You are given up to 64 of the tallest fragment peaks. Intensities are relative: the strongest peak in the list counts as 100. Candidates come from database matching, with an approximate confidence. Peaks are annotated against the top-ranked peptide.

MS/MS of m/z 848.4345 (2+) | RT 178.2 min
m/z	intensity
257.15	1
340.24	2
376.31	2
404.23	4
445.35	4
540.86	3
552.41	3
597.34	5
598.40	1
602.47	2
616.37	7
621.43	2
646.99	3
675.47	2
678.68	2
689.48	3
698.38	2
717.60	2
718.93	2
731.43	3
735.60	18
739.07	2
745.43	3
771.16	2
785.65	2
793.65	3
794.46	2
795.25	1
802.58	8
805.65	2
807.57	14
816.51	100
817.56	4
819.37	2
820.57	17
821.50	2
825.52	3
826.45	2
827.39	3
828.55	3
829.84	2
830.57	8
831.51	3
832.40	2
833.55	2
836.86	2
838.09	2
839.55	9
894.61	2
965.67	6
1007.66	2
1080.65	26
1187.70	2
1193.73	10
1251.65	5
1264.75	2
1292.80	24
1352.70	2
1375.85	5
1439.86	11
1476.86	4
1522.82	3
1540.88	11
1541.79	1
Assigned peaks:
* 404.23 = y3+
* 616.37 = y5+
* 731.43 = y6+
* 1251.65 = y10+
* 445.35 = b2+
* 689.48 = b4+
* 802.58 = b5+
* 965.67 = b6+
* 1080.65 = b7+
* 1193.73 = b8+
* 1292.80 = b9+
* 1439.86 = b10+
* 1540.88 = b11+
* 1522.82 = b11-H2O+
* 839.55 = parent-H2O++
* 1541.79 = b11+ iso1
Possible peptides: {"(tmt)-NTPFLYDLVM(ox)TH": 0.99}
Modifications: a TMT 6/10/11-plex tag on the N-terminus and oxidation on M10
Calculated mass: 1694.8541 Da
Mass error: +0.2 ppm
Explained intensity: 35%
Bonds covered: 9 of 11
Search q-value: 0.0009
Observed mass: 1694.854 Da
Termini: one end was not made by the enzyme

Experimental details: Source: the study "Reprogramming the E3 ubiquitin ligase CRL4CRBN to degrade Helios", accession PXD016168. Origin (species): Homo sapiens. Sample conditions: run type: fraction series; strain: Jurkat; material: cells; health: T-cell acute lymphoblastic leukemia cell line; time: 4 hours; tmt channels: vehicle (DMSO) x3, ALV1 1 µM, ALV2 1 µM; fraction: 21. Cleavage enzyme: trypsin. Spectra from Orbitrap Fusion Lumos, fragmentation method CID. MS2 resolution: low (0.5 m/z tolerance).